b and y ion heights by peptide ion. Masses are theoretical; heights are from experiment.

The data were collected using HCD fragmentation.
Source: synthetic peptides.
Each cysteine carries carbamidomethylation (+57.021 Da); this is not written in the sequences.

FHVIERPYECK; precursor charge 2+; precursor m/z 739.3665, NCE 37
147.113 : 0.03 y1
285.135 : 1.00 b2
307.143 : 0.11 y2
384.203 : 0.29 b3
436.186 : 0.02 y3
599.249 : 0.01 y4
626.330 : 0.01 b5
665.832 : 0.07 y10(2+)
696.302 : 0.10 y5
782.431 : 0.02 b6
852.403 : 0.08 y6
981.446 : 0.11 y7
1042.547 : 0.01 b8
1094.530 : 0.42 y8
1171.589 : 0.03 b9
1193.598 : 0.53 y9

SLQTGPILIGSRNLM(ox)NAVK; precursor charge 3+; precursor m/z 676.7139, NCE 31
147.113 : 0.10 y1
201.123 : 0.28 b2
246.181 : 0.04 y2
317.218 : 0.02 y3
329.182 : 0.10 b3
430.230 : 0.06 b4
431.261 : 0.02 y4
487.251 : 0.03 b5
553.293 : 0.19 y10(2+)
609.835 : 0.24 y11(2+)
666.377 : 0.31 y12(2+)
722.919 : 0.07 y13(2+)
771.445 : 0.32 y14(2+)
799.956 : 0.67 y15(2+)
850.480 : 1.00 y16(2+)
856.462 : 0.02 b16(2+)
914.509 : 0.52 y17(2+)
1105.578 : 0.08 y10
1218.662 : 0.05 y11
1331.746 : 0.02 y12

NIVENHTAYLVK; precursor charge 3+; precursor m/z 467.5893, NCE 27
147.113 : 0.11 y1
228.134 : 0.12 b2
246.181 : 0.06 y2
327.203 : 0.01 b3
359.265 : 0.02 y3
416.240 : 0.04 y7(2+)
456.245 : 0.18 b4
473.261 : 0.15 y8(2+)
522.329 : 0.04 y4
537.783 : 0.26 y9(2+)
587.317 : 1.00 y10(2+)
593.366 : 0.04 y5
643.859 : 0.05 y11(2+)
694.413 : 0.06 y6
831.472 : 0.03 y7
945.515 : 0.03 y8

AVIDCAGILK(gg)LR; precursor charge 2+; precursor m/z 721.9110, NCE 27
171.113 : 0.35 b2
175.119 : 0.12 y1
284.197 : 0.13 b3
288.203 : 0.22 y2
399.224 : 0.12 b4
522.803 : 0.21 y8(2+)
530.341 : 0.35 y3
559.254 : 0.08 b5
580.316 : 0.20 y9(2+)
630.292 : 0.16 b6
636.858 : 0.60 y10(2+)
643.425 : 0.68 y4
686.392 : 0.05 y11(2+)
687.313 : 0.11 b7
756.509 : 0.19 y5
800.397 : 0.12 b8
813.531 : 1.00 y6
884.568 : 0.57 y7
913.481 : 0.05 b9
1044.598 : 0.43 y8
1155.619 : 0.05 b10
1159.625 : 0.83 y9
1268.703 : 0.03 b11
1272.709 : 0.26 y10

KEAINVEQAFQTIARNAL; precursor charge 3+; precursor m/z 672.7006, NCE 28
132.102 : 0.20 y1
203.139 : 0.06 y2
258.145 : 0.03 b2
317.182 : 0.04 y3
328.192 : 0.03 b6(2+)
329.206 : 0.04 y6(2+)
379.730 : 0.03 y7(2+)
392.714 : 0.17 b7(2+)
442.266 : 0.15 b4
443.759 : 0.04 y8(2+)
456.743 : 0.29 b8(2+)
473.283 : 0.28 y4
492.261 : 0.40 b9(2+)
517.293 : 0.05 y9(2+)
544.320 : 0.85 y5
556.309 : 0.16 b5
565.796 : 0.12 b10(2+)
629.825 : 0.08 b11(2+)
655.377 : 0.36 b6
657.404 : 0.50 y6
680.349 : 0.33 b12(2+)
758.452 : 1.00 y7
784.420 : 0.25 b7
850.460 : 0.20 b15(2+)
886.510 : 0.71 y8
907.481 : 0.23 b16(2+)
912.479 : 0.26 b8
943.000 : 0.32 b17(2+)
983.516 : 0.70 b9
1033.579 : 0.21 y9
1104.616 : 0.06 y10
1130.584 : 0.23 b10
1258.643 : 0.05 b11

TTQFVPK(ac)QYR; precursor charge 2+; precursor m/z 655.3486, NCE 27
203.103 : 0.04 b2
331.161 : 0.09 b3
367.203 : 0.11 y5(2+)
478.230 : 0.15 b4
554.301 : 0.03 y8(2+)
577.298 : 0.06 b5
636.346 : 0.01 y4
733.399 : 1.00 y5
832.468 : 0.23 y6
979.536 : 0.27 y7
1107.595 : 0.08 y8

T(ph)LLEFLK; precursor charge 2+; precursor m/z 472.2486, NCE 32
147.113 : 0.18 y1
260.197 : 0.13 y2
325.200 : 0.04 y5(2+)
381.742 : 0.10 y6(2+)
407.265 : 0.23 y3
536.308 : 0.46 y4
649.392 : 1.00 y5
762.476 : 0.61 y6

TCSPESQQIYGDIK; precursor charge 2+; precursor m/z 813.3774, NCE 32
147.113 : 0.30 y1
260.197 : 0.57 y2
262.086 : 0.81 b2
349.118 : 0.19 b3
375.224 : 0.08 y3
432.245 : 0.34 y4
595.309 : 0.74 y5
639.322 : 0.58 y11(2+)
682.838 : 0.16 y12(2+)
708.393 : 0.33 y6
836.451 : 0.21 y7
918.362 : 0.04 b8
964.510 : 0.13 y8
1031.446 : 0.12 b9
1051.542 : 0.56 y9
1180.584 : 0.17 y10
1277.637 : 1.00 y11
1364.669 : 0.56 y12

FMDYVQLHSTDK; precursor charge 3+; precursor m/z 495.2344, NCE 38
147.113 : 0.47 y1
262.140 : 0.29 y2
294.143 : 0.04 y5(2+)
363.187 : 0.28 y3
394.143 : 0.08 b3
450.219 : 0.88 y4
464.248 : 0.12 y8(2+)
545.780 : 0.03 y9(2+)
587.278 : 1.00 y5
603.293 : 0.03 y10(2+)
700.362 : 0.58 y6
828.421 : 0.55 y7
927.489 : 0.50 y8
1090.553 : 0.03 y9
1205.580 : 0.08 y10